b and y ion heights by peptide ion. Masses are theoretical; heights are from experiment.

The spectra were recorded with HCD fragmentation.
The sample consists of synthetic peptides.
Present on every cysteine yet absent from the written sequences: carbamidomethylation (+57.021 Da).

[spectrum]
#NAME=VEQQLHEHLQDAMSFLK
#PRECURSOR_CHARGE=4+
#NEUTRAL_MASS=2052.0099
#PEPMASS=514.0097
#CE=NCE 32
- [147.11,100] (y1)
- [204.14,4] (y3 2+)
- [229.12,50] (b2)
- [247.65,3] (y4 2+)
- [260.20,55] (y2)
- [357.18,13] (b3)
- [407.27,22] (y3)
- [494.30,65] (y4)
- [501.24,19] (b8 2+)
- [595.31,18] (y10 2+)
- [598.61,5] (b15 3+)
- [636.31,24] (b16 3+)
- [651.99,30] (y16 3+)
- [659.83,12] (y11 2+)
- [679.33,72] (b11 2+)
- [696.37,52] (y6)
- [714.85,35] (b12 2+)
- [728.36,56] (y12 2+)
- [784.90,34] (y13 2+)
- [811.40,76] (y7)
- [848.93,22] (y14 2+)
- [939.46,38] (y8)
- [1001.48,5] (b8)
- [1052.54,21] (y9)
- [1189.60,10] (y10)

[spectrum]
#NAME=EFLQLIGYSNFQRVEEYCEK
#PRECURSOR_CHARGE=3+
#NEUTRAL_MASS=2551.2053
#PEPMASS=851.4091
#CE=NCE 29
- [147.11,7] (y1)
- [276.16,8] (y2)
- [277.12,37] (b2)
- [390.20,12] (b3)
- [436.19,14] (y3)
- [518.26,13] (b4)
- [599.25,11] (y4)
- [631.34,14] (b5)
- [694.32,2] (y10 2+)
- [728.29,8] (y5)
- [744.43,2] (b6)
- [751.34,4] (y11 2+)
- [794.86,14] (y12 2+)
- [801.45,1] (b7)
- [857.33,3] (y6)
- [876.39,12] (y13 2+)
- [904.90,100] (y14 2+)
- [956.40,1] (y7)
- [961.44,59] (y15 2+)
- [1017.98,34] (y16 2+)
- [1082.01,14] (y17 2+)
- [1112.50,2] (y8)
- [1138.55,8] (y18 2+)
- [1139.04,19] (b18 2+)
- [1240.56,2] (y9)
- [1387.63,2] (y10)
- [1501.67,1] (y11)
- [1588.71,1] (y12)

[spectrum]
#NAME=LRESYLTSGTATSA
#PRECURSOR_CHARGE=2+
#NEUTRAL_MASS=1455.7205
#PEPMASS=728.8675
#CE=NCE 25
- [177.09,72] (y2)
- [278.13,48] (y3)
- [349.17,12] (y4)
- [554.79,17] (b10 2+)
- [590.30,16] (b11 2+)
- [594.27,15] (y7)
- [640.83,48] (b12 2+)
- [649.33,31] (b5)
- [684.34,41] (b13 2+)
- [695.32,22] (y8)
- [762.41,64] (b6)
- [863.46,42] (b7)
- [950.49,23] (b8)
- [1007.52,16] (b9)
- [1108.56,34] (b10)
- [1179.60,100] (b11)
- [1280.65,45] (b12)

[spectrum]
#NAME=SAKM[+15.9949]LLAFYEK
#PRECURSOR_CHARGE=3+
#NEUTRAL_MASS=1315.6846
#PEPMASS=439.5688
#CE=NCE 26
- [147.11,10] (y1)
- [159.08,4] (b2)
- [217.61,3] (b4 2+)
- [274.15,5] (b5 2+)
- [276.16,13] (y2)
- [287.17,8] (b3)
- [293.65,5] (y4 2+)
- [329.17,3] (y5 2+)
- [330.69,3] (b6 2+)
- [434.21,10] (b4)
- [439.22,37] (y3)
- [547.29,70] (b5)
- [579.82,5] (y9 2+)
- [586.29,42] (y4)
- [657.32,100] (y5)
- [660.37,9] (b6)
- [731.41,4] (b7)
- [770.41,7] (y6)
- [883.49,1] (y7)
- [1030.53,1] (y8)

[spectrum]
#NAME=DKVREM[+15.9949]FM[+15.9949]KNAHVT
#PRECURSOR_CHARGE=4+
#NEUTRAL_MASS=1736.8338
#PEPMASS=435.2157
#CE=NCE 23
- [110.07,1] (Imm-H)
- [120.07,24] (y1)
- [219.13,10] (y2)
- [244.13,3] (b2)
- [250.15,1] (b4 2+)
- [271.14,3] (y5 2+)
- [356.19,2] (y3)
- [388.19,2] (b6 2+)
- [399.86,4] (b9 3+)
- [408.71,1] (y7 2+)
- [427.23,4] (y4)
- [437.88,2] (b10 3+)
- [461.73,4] (b7 2+)
- [465.89,2] (y11 3+)
- [498.91,33] (y12 3+)
- [507.24,100] (b12 3+)
- [535.24,4] (b8 2+)
- [540.27,36] (b13 3+)
- [541.27,7] (y5)
- [541.61,4] (y13 3+)
- [599.29,4] (b9 2+)
- [760.36,3] (b12 2+)

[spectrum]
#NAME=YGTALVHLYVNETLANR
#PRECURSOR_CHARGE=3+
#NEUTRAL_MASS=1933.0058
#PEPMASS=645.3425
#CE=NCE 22
- [175.12,7] (y1)
- [221.09,49] (b2)
- [237.15,5] (y4 2+)
- [287.67,9] (y5 2+)
- [289.16,13] (y2)
- [322.14,23] (b3)
- [352.19,4] (y6 2+)
- [360.20,74] (y3)
- [371.70,5] (b7 2+)
- [393.18,6] (b4)
- [409.21,25] (y7 2+)
- [428.24,4] (b8 2+)
- [458.75,15] (y8 2+)
- [473.28,70] (y4)
- [506.26,9] (b5)
- [509.77,16] (b9 2+)
- [540.28,5] (y9 2+)
- [559.31,21] (b10 2+)
- [574.33,100] (y5)
- [596.82,4] (y10 2+)
- [605.33,5] (b6)
- [616.33,23] (b11 2+)
- [665.35,31] (y11 2+)
- [680.85,35] (b12 2+)
- [703.37,43] (y6)
- [714.88,38] (y12 2+)
- [731.37,31] (b13 2+)
- [742.39,6] (b7)
- [771.43,42] (y13 2+)
- [787.91,5] (b14 2+)
- [806.94,59] (y14 2+)
- [817.42,76] (y7)
- [855.47,14] (b8)
- [857.47,90] (y15 2+)
- [885.98,95] (y16 2+)
- [916.48,26] (y8)
- [1018.54,30] (b9)
- [1079.55,15] (y9)
- [1117.60,27] (b10)
- [1192.63,6] (y10)
- [1231.65,5] (b11)
- [1360.69,4] (b12)

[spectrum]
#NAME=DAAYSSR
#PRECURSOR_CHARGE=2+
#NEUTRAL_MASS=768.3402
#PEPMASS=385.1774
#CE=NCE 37
- [175.12,100] (y1)
- [187.07,64] (b2)
- [262.15,8] (y2)
- [349.18,41] (y3)
- [512.25,35] (y4)
- [583.28,39] (y5)

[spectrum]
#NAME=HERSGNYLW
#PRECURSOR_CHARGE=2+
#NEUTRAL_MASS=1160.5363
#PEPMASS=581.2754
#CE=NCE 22
- [205.10,20] (y1)
- [267.11,3] (b2)
- [318.18,7] (y2)
- [422.69,42] (b7 2+)
- [479.23,100] (b8 2+)
- [567.26,1] (b5)
- [681.31,4] (b6)
- [844.37,23] (b7)
- [895.44,5] (y7)
- [957.45,33] (b8)
- [1024.48,7] (y8)

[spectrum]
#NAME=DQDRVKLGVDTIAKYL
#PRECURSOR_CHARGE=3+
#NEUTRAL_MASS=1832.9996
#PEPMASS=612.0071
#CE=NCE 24
- [132.10,25] (y1)
- [244.09,6] (b2)
- [295.17,57] (y2)
- [371.70,5] (b6 2+)
- [423.26,8] (y3)
- [428.24,16] (b7 2+)
- [494.30,11] (y4)
- [506.28,14] (b9 2+)
- [546.82,7] (y10 2+)
- [563.80,35] (b10 2+)
- [670.86,17] (b12 2+)
- [706.38,26] (b13 2+)
- [708.43,10] (y6)
- [742.38,12] (b6)
- [770.43,100] (b14 2+)
- [823.46,17] (y7)
- [851.96,31] (b15 2+)
- [979.55,9] (y9)

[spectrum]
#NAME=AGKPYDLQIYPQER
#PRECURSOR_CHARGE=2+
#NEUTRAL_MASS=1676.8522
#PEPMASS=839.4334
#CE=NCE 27
- [175.12,7] (y1)
- [257.16,17] (b3)
- [354.21,4] (b4)
- [517.28,9] (b5)
- [529.27,46] (y4)
- [632.30,14] (b6)
- [692.34,44] (y5)
- [711.36,50] (y11 2+)
- [745.39,12] (b7)
- [775.40,23] (y12 2+)
- [803.91,4] (y13 2+)
- [805.42,20] (y6)
- [873.45,7] (b8)
- [933.48,24] (y7)
- [986.53,17] (b9)
- [1046.56,22] (y8)
- [1149.59,15] (b10)
- [1161.59,16] (y9)
- [1324.65,8] (y10)
- [1421.71,100] (y11)

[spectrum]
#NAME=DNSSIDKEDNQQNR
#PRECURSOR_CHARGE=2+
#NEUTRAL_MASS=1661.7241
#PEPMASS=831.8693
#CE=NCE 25
- [175.12,4] (y1)
- [230.08,4] (b2)
- [289.16,4] (y2)
- [317.11,2] (b3)
- [404.14,4] (b4)
- [417.22,4] (y3)
- [516.25,8] (y8 2+)
- [517.23,4] (b5)
- [545.28,2] (y4)
- [573.76,2] (y9 2+)
- [630.30,5] (y10 2+)
- [632.25,10] (b6)
- [659.32,28] (y5)
- [673.82,13] (y11 2+)
- [717.33,18] (y12 2+)
- [760.35,4] (b7)
- [774.35,100] (y6)
- [774.36,100] (y13 2+)
- [889.39,10] (b8)
- [903.39,24] (y7)
- [1004.42,23] (b9)
- [1031.49,21] (y8)
- [1146.51,23] (y9)
- [1259.60,5] (y10)

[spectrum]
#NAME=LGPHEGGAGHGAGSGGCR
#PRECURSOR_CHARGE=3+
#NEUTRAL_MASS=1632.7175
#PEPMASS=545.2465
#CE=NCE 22
- [457.22,100] (b10 2+)
- [458.20,10] (y10 2+)
- [485.73,35] (b11 2+)
- [521.25,72] (b12 2+)
- [534.27,11] (b5)
- [536.22,25] (y5)
- [549.76,15] (b13 2+)
- [550.74,40] (y13 2+)
- [593.25,40] (y6)
- [615.26,21] (y14 2+)
- [664.28,18] (y7)
- [683.79,12] (y15 2+)
- [719.35,12] (b8)
- [721.30,67] (y8)
- [776.37,16] (b9)